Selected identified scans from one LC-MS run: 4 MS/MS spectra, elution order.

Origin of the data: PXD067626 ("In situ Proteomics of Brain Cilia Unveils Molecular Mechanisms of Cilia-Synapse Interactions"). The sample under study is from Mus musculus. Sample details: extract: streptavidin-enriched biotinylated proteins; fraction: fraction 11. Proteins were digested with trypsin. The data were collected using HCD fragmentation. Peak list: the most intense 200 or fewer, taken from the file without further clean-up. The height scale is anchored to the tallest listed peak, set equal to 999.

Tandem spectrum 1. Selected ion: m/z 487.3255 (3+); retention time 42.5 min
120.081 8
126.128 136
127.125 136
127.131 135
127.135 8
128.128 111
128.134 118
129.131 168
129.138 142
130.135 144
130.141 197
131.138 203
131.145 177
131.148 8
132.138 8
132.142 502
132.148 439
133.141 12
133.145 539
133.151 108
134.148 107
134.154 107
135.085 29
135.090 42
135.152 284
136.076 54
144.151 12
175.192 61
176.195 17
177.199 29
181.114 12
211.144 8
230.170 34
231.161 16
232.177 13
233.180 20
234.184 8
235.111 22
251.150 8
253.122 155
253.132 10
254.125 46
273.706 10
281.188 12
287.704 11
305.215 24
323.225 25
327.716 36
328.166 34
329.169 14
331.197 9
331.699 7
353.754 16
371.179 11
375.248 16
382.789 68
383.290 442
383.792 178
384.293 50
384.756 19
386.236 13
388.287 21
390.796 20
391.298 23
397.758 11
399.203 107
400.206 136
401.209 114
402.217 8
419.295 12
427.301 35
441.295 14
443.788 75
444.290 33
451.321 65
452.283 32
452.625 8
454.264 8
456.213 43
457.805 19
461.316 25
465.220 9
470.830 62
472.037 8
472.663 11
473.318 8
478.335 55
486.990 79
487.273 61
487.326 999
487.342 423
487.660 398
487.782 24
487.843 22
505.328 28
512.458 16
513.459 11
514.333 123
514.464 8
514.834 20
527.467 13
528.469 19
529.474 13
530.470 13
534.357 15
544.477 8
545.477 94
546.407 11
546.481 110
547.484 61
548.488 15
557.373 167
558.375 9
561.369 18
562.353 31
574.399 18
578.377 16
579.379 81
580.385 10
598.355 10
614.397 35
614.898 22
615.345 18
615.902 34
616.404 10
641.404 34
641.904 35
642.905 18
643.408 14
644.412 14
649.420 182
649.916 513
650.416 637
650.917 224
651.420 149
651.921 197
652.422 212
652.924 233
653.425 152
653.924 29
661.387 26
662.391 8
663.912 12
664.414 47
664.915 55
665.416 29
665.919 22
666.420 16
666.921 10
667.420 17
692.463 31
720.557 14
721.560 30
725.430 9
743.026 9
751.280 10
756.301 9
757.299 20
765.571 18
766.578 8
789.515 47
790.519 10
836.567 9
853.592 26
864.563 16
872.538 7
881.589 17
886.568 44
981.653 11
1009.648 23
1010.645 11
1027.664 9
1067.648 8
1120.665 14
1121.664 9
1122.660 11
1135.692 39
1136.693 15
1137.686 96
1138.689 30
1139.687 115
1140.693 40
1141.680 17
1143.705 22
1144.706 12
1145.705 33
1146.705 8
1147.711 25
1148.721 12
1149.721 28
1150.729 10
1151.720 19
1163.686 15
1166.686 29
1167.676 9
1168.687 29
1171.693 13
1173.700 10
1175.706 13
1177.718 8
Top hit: (+304.21)-RLPPIQK(+304.21)
Estimated confidence: 0.85
Chemical formula: C55[13C]14H120N14[15N]4O15
Theoretical neutral mass: 1458.9532 Da
Order not fixed by the main ion series: none
Interpreted peaks:
- y1, 451.321
- y2, 579.379
- y3, 692.463
- y4, 789.515
- y5, 886.568
- y5++, 443.788
- b1, 461.316
- b1++, 231.161
- b2, 574.399
- b2++, 287.704
- b4++, 384.756
- b5, 881.589
- b5++, 441.295
- b6, 1009.648
- b6++, 505.328
- y2-H2O, 561.369
- y2-NH3, 562.353
- b2-NH3, 557.373
- b3-NH3++, 327.716
- b5-NH3, 864.563
- a2, 546.407
- a5, 853.592
- a6, 981.653
- p+++, 487.326
- whole tag, 305.215
- reporter, 126.128
- reporter, 127.125
- reporter, 127.131
- reporter, 127.135
- reporter, 128.128
- reporter, 128.134
- reporter, 129.131
- reporter, 129.138
- reporter, 130.135
- reporter, 130.141
- reporter, 131.138
- reporter, 131.145
- reporter, 131.148
- reporter, 132.138
- reporter, 132.142
- reporter, 132.148
- reporter, 133.141
- reporter, 133.145
- reporter, 133.151
- reporter, 134.148
- reporter, 134.154
- reporter, 135.152
- y5++ 13C, 444.290
- p+++ 13C, 487.660
- b2-NH3 13C, 558.375
- y2 13C, 580.385
- y4 13C, 790.519
- b6 13C, 1010.645

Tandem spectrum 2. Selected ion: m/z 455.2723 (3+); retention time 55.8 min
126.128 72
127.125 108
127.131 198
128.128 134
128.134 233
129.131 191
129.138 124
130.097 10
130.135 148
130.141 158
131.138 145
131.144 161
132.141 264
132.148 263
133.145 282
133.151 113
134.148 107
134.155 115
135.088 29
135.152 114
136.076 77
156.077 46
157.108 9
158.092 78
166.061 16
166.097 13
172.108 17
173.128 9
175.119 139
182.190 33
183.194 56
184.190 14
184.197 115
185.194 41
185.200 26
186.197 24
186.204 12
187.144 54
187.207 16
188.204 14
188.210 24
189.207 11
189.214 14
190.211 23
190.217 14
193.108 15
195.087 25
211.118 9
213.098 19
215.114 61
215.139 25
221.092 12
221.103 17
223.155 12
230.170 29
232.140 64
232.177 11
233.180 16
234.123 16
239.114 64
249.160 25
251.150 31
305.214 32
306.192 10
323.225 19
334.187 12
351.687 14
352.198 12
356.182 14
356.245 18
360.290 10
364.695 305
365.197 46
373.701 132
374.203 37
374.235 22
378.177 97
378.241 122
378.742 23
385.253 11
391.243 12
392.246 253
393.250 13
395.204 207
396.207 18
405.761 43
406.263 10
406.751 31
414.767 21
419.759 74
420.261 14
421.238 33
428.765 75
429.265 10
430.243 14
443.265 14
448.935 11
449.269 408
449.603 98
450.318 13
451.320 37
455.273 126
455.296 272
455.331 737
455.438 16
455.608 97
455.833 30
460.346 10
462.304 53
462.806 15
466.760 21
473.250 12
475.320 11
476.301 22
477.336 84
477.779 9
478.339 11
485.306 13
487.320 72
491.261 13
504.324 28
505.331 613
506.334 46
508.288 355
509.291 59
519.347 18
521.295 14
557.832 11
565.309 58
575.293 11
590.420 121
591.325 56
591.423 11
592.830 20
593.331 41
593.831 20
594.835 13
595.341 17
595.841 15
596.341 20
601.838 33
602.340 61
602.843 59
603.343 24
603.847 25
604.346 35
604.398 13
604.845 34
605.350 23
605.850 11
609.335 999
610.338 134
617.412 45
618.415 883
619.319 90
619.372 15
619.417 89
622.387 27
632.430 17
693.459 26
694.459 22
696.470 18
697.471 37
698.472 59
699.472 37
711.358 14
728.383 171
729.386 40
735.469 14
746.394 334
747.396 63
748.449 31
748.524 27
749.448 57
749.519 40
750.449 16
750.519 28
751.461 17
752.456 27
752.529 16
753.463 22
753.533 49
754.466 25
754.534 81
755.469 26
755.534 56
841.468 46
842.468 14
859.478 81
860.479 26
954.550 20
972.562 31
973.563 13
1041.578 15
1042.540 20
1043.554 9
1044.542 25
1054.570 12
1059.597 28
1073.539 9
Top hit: (+304.21)-SLLHTLYGR
Estimated confidence: 0.99
Chemical formula: C56[13C]7H103N15[15N]2O16
Theoretical neutral mass: 1362.7944 Da
Termini: one end was not made by the enzyme
Order not fixed by the main ion series: none
Interpreted peaks:
- y1, 175.119
- y2, 232.140
- y3, 395.204
- y4, 508.288
- y5, 609.335
- y6, 746.394
- y6++, 373.701
- y7, 859.478
- y7++, 430.243
- y8, 972.562
- b1, 392.246
- b2, 505.331
- b3, 618.415
- b4, 755.469
- b4++, 378.241
- b5++, 428.765
- b6++, 485.306
- y1-H2O, 157.108
- y1-NH3, 158.092
- y2-NH3, 215.114
- y3-NH3, 378.177
- y4-NH3, 491.261
- y5-H2O, 591.325
- y6-H2O, 728.383
- y6-H2O++, 364.695
- y7-H2O, 841.468
- y7-H2O++, 421.238
- y8-H2O, 954.550
- y8-H2O++, 477.779
- b2-H2O, 487.320
- b5-H2O++, 419.759
- b6-H2O++, 476.301
- b7-H2O++, 557.832
- a2, 477.336
- a3, 590.420
- p-H2O+++, 449.269
- p+++, 455.273
- int(TL-CO), 187.144
- int(HT-CO), 211.118
- int(TL), 215.139
- int(YG), 221.092
- int(HT-H2O), 221.103
- int(LH-CO), 223.155
- int(HT), 239.114
- int(LH), 251.150
- int(LHT-H2O), 334.187
- int(LHT), 352.198
- imm. Y, 136.076
- whole tag, 305.214
- reporter, 126.128
- reporter, 127.125
- reporter, 127.131
- reporter, 128.128
- reporter, 128.134
- reporter, 129.131
- reporter, 129.138
- reporter, 130.135
- reporter, 130.141
- reporter, 131.138
- reporter, 131.144
- reporter, 132.141
- reporter, 132.148
- reporter, 133.145
- reporter, 133.151
- reporter, 134.148
- reporter, 134.155
- reporter, 135.152
- y6-H2O++ 13C, 365.197
- y6++ 13C, 374.203
- b4++ 13C, 378.742
- b1 13C, 393.250
- y3 13C, 396.207
- b5-H2O++ 13C, 420.261
- b5++ 13C, 429.265
- p-H2O+++ 13C, 449.603
- a2 13C, 478.339
- b2 13C, 506.334
- y4 13C, 509.291
- a3 13C, 591.423
- y5 13C, 610.338
- b3 13C, 619.417
- y6-H2O 13C, 729.386
- y6 13C, 747.396
- y7-H2O 13C, 842.468
- y7 13C, 860.479
- y8 13C, 973.563

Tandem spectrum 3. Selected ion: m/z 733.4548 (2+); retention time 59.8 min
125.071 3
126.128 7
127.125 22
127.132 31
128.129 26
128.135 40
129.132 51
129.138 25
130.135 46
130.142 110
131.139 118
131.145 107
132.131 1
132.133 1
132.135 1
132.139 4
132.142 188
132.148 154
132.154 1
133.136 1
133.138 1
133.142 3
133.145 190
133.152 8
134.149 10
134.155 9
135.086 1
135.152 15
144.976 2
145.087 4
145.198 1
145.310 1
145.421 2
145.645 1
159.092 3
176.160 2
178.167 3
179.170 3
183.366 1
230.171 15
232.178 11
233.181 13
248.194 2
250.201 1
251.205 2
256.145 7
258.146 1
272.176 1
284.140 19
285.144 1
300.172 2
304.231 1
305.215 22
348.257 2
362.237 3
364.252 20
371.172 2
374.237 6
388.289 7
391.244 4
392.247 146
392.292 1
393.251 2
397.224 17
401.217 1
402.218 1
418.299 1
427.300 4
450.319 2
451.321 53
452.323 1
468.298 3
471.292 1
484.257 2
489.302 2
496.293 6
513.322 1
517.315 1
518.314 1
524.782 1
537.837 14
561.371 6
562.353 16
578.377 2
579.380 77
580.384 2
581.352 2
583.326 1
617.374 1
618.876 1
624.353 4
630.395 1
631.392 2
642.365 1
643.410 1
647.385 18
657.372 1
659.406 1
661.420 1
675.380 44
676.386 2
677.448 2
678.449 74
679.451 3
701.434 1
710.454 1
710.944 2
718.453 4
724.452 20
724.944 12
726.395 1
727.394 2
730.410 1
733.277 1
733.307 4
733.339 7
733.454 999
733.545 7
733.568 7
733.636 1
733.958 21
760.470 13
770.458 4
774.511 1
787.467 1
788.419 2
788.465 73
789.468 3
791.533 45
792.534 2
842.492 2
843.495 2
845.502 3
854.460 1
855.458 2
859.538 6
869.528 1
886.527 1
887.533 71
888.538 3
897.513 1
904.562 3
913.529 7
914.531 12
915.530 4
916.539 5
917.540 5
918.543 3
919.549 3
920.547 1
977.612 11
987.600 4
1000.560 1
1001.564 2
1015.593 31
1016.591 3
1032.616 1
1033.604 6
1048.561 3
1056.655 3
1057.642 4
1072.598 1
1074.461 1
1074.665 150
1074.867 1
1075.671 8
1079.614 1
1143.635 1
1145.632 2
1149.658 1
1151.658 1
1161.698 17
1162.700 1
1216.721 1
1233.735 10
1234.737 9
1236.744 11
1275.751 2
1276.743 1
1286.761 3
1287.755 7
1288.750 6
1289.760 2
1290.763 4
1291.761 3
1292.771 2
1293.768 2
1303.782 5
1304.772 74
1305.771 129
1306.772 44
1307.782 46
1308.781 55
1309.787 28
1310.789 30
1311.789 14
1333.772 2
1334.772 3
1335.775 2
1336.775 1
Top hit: (+304.21)-SPWLVQK(+304.21)
Estimated confidence: 0.99
Chemical formula: C57[13C]14H114N12[15N]4O16
Theoretical neutral mass: 1464.8950 Da
Order not fixed by the main ion series: none
Interpreted peaks:
- y1, 451.321
- y2, 579.380
- y3, 678.449
- y4, 791.533
- y5, 977.612
- y6, 1074.665
- y6++, 537.837
- b1, 392.247
- b2, 489.302
- b3, 675.380
- b4, 788.465
- b5, 887.533
- b6, 1015.593
- y2-H2O, 561.371
- y2-NH3, 562.353
- y3-NH3, 661.420
- y4-NH3, 774.511
- y6-NH3, 1057.642
- b2-H2O, 471.292
- b3-H2O, 657.372
- b4-H2O, 770.458
- b5-H2O, 869.528
- a1, 364.252
- a3, 647.385
- a4, 760.470
- a5, 859.538
- a6, 987.600
- p-H2O++, 724.452
- p-NH3++, 724.944
- p++, 733.454
- int(PW-CO), 256.145
- int(WL-CO), 272.176
- int(PW), 284.140
- int(WL), 300.172
- int(PWL), 397.224
- int(PWLV), 496.293
- int(PWLVQ), 624.353
- imm. W, 159.092
- whole tag, 305.215
- reporter, 126.128
- reporter, 127.125
- reporter, 127.132
- reporter, 128.129
- reporter, 128.135
- reporter, 129.132
- reporter, 129.138
- reporter, 130.135
- reporter, 130.142
- reporter, 131.139
- reporter, 131.145
- reporter, 132.133
- reporter, 132.135
- reporter, 132.139
- reporter, 132.142
- reporter, 132.148
- reporter, 132.154
- reporter, 133.136
- reporter, 133.138
- reporter, 133.142
- reporter, 133.145
- reporter, 133.152
- reporter, 134.149
- reporter, 134.155
- reporter, 135.152
- int(PW) 13C, 285.144
- b1 13C, 393.251
- y1 13C, 452.323
- y2 13C, 580.384
- b3 13C, 676.386
- y3 13C, 679.451
- b4 13C, 789.468
- y4 13C, 792.534
- b5 13C, 888.538
- b6 13C, 1016.591
- y6 13C, 1075.671

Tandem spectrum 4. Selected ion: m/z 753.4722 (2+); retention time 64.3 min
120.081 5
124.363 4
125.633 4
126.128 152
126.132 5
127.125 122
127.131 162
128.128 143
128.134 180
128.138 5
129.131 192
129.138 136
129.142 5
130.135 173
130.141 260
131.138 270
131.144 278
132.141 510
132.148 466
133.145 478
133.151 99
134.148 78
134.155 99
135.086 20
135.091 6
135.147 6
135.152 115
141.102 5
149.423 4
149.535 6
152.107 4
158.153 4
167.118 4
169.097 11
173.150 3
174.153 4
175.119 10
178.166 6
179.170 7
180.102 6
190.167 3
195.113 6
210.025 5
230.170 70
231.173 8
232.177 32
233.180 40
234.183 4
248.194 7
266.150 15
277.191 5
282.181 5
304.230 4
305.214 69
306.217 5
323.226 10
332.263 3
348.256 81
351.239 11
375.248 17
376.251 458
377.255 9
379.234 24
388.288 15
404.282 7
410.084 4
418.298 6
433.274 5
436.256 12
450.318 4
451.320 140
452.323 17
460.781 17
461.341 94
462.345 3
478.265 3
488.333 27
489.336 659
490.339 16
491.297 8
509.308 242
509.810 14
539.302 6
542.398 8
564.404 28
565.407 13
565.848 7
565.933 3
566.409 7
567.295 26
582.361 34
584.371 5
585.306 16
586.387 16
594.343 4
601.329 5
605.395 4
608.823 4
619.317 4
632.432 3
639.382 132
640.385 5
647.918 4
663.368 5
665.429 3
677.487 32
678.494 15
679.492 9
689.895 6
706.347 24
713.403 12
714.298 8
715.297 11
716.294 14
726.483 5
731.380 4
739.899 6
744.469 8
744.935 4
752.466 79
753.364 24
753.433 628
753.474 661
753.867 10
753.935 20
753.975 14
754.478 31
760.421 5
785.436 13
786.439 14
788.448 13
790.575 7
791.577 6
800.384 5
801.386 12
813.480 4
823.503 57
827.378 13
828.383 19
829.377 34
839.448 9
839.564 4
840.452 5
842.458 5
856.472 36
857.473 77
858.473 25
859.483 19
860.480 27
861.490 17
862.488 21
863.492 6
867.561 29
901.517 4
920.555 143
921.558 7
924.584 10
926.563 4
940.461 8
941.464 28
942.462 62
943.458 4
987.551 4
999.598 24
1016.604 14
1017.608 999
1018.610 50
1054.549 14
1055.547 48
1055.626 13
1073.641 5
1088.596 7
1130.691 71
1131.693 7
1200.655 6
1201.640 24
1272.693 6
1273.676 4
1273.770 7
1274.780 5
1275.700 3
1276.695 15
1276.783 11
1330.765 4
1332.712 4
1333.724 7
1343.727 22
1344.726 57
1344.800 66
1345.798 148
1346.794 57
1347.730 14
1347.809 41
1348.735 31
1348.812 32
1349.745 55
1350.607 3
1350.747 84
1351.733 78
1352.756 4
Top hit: (+304.21)-AIPPALGMK(+304.21)
Estimated confidence: 0.99
Chemical formula: C57[13C]14H122N12[15N]4O16S
Theoretical neutral mass: 1504.9297 Da
Termini: one end was not made by the enzyme
Order not fixed by the main ion series: A5-L6
Interpreted peaks:
- y1, 451.320
- y2, 582.361
- y3, 639.382
- y5, 823.503
- y6, 920.555
- y6++, 460.781
- y7, 1017.608
- y7++, 509.308
- y8, 1130.691
- y8++, 565.848
- b1, 376.251
- b2, 489.336
- b3, 586.387
- b6, 867.561
- b7, 924.584
- b8, 1055.626
- b4-H2O, 665.429
- a1, 348.256
- a2, 461.341
- a6, 839.564
- p-H2O++, 744.469
- p++, 753.474
- int(PA-CO), 141.102
- int(PP-CO), 167.118
- int(PA), 169.097
- int(PP), 195.113
- int(PPA), 266.150
- int(PAL), 282.181
- int(IPPA), 379.234
- int(PPALG), 436.256
- int(PPALGM), 567.295
- whole tag, 305.214
- reporter, 126.128
- reporter, 126.132
- reporter, 127.125
- reporter, 127.131
- reporter, 128.128
- reporter, 128.134
- reporter, 128.138
- reporter, 129.131
- reporter, 129.138
- reporter, 129.142
- reporter, 130.135
- reporter, 130.141
- reporter, 131.138
- reporter, 131.144
- reporter, 132.141
- reporter, 132.148
- reporter, 133.145
- reporter, 133.151
- reporter, 134.148
- reporter, 134.155
- reporter, 135.147
- reporter, 135.152
- whole tag 13C, 306.217
- b1 13C, 377.255
- y1 13C, 452.323
- a2 13C, 462.345
- b2 13C, 490.339
- y7++ 13C, 509.810
- y3 13C, 640.385
- p++ 13C, 753.975
- y6 13C, 921.558
- y7 13C, 1018.610
- y8 13C, 1131.693